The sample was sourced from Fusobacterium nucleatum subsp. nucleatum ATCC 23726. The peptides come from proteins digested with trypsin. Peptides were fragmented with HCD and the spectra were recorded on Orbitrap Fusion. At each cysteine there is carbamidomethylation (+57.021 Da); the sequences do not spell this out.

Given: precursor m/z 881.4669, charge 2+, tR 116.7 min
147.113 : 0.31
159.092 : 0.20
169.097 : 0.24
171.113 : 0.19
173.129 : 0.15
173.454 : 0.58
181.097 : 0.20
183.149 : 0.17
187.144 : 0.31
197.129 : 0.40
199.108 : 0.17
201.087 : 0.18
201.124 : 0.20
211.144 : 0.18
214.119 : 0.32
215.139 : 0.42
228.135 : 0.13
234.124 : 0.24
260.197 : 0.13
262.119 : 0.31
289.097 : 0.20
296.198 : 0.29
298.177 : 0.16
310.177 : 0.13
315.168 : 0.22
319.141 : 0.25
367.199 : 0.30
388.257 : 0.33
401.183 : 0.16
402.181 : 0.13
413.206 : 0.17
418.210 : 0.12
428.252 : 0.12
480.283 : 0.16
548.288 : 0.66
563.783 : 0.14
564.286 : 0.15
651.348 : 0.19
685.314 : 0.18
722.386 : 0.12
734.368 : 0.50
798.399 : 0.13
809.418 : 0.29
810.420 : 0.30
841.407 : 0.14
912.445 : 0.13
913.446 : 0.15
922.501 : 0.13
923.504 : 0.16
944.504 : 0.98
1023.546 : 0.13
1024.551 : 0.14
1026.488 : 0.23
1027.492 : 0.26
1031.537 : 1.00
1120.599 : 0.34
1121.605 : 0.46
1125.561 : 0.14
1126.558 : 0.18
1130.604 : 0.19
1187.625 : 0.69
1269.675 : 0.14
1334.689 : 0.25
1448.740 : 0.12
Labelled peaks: {"147.113": "y1", "260.197": "y2", "388.257": "y4", "548.288": "y5", "734.368": "y6", "944.504": "y8", "1031.537": "y9", "1130.604": "y10", "1187.625": "y11", "1334.689": "y12", "1448.740": "y13", "215.139": "b2", "428.252": "b4", "197.129": "b2-H2O", "296.198": "b3-H2O", "187.144": "a2", "173.129": "int(TV-CO)", "183.149": "int(PL-CO)", "201.124": "int(TV)", "211.144": "int(PL)", "214.119": "int(VN)", "234.124": "int(NF-CO)", "262.119": "int(NF)", "289.097": "int(CGA)", "298.177": "int(SPL)", "315.168": "int(TVN)", "319.141": "int(NFG)", "402.181": "int(CGAL)", "418.210": "int(VNFG)", "685.314": "int(PLWCGA)", "159.092": "immonium W"}
Proposed peptide: LTVNFGVSPLWCGALK
Est. probability: 0.90
Mods: only the fixed ones | Formula: C82H128N20O21S | Precursor mass error: -5.2 ppm | Cleavages seen: 12 of 15 | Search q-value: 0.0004